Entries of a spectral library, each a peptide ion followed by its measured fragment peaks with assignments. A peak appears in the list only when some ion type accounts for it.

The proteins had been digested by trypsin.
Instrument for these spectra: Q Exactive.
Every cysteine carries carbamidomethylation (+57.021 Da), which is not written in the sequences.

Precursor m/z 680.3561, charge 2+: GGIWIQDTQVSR
159.0916 999 immonium W
175.1193 195 y1
187.1080 191 internal VS
228.1346 112 b3
414.2153 184 b4
489.2851 86 y4
590.3257 356 y5
705.3595 188 y6
815.4044 115 y7-H2O
816.3905 126 y7-NH3
833.4125 719 y7
946.4982 574 y8
1132.5793 98 y9
Probability correct: 0.99